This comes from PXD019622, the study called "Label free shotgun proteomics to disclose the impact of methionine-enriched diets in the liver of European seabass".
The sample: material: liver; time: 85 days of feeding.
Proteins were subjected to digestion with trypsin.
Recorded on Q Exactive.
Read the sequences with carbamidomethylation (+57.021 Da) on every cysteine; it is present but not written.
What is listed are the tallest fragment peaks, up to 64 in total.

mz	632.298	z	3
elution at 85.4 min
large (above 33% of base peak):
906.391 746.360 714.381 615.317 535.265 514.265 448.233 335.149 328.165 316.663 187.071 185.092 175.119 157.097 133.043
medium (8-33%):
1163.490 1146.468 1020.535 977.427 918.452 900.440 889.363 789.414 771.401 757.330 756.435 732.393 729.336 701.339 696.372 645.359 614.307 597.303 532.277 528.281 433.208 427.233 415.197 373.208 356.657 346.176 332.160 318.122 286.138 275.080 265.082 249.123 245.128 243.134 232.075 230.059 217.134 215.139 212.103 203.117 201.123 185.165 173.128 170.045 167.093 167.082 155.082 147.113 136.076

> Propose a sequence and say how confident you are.
SPFTVTVGEACNPSLCR (prob. 0.98)

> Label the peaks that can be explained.
133.043 imm. C(cam) | 157.097 a2 | 167.082 b2-H2O | 173.128 int TV-CO | 175.119 y1 | 185.092 b2 | 187.071 int GE | 201.123 int TV | 212.103 int NP | 217.134 int PF-CO | 232.075 int AC | 245.128 int PF | 249.123 int FT | 275.080 int CN | 286.138 int VGE | 316.663 y5++ | 318.122 y2-NH3 | 328.165 int PFT-H2O | 332.160 b3 | 335.149 y2 | 346.176 int PFT | 415.197 b4-H2O | 433.208 b4 | 448.233 y3 | 514.265 b5-H2O | 532.277 b5 | 535.265 y4 | 614.307 y5-H2O | 615.317 b6-H2O | 645.359 int PFTVTV | 714.381 b7-H2O | 729.336 y6-NH3 | 732.393 b7 | 746.360 y6 | 771.401 b8-H2O | 789.414 b8 | 889.363 y7-NH3 | 900.440 b9-H2O | 906.391 y7 | 918.452 b9 | 977.427 y8 | 1146.468 y10-NH3 | 1163.490 y10

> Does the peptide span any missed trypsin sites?
No site was missed.

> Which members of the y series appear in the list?
y1, y2, y3, y4, y5, y6, y7, y8 and y10.

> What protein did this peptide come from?
Calponin-homology (CH) domain-containing protein (A0A8C4I1L6), residues 468 to 484 (shared; other genes: 7).

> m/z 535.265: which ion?
The ion at m/z 535.265 is y4, corresponding to the last 4 residues (SLCR), charge 1+.